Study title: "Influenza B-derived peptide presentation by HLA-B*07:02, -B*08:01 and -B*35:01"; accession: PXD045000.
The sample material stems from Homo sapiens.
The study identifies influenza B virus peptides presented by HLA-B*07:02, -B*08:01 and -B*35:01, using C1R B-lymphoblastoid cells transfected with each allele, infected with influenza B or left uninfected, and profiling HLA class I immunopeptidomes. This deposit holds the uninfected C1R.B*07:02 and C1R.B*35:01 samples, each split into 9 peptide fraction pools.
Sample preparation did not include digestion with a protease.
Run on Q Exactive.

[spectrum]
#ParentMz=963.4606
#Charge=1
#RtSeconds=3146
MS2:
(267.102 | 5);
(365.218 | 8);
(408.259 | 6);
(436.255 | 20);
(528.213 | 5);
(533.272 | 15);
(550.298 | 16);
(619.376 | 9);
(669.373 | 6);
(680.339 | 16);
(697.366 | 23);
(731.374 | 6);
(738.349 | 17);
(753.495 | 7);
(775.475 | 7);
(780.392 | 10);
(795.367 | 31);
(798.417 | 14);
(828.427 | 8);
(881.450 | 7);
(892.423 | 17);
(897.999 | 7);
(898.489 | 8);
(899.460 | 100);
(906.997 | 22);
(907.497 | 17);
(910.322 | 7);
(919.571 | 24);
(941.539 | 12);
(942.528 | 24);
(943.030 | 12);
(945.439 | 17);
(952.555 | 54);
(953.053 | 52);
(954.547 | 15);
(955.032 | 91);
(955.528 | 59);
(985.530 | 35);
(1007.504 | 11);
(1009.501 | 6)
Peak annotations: y2 at 267.102, int(PGPI) at 365.218, a5 at 408.259, b5 at 436.255, y4 at 528.213, b6-NH3 at 533.272, b6 at 550.298, a7 at 669.373, b7-NH3 at 680.339, b7 at 697.366, y7-CH4SO at 731.374, y6 at 738.349, y7 at 795.367, b8 at 798.417, y8-CH4SO at 828.427, y8 at 892.423, precursor-CH4SO at 899.460
Sequences that fit:
1. APGPINFTM(+15.99) 0.99
Chemical formula: C43H66N10O13S
Monoisotopic mass: 962.4532 Da
Precursor mass error: +0.2 ppm
Bonds covered: 7 of 8
Observed mass: 962.453 Da
Order not shown by the fragments: P4-I5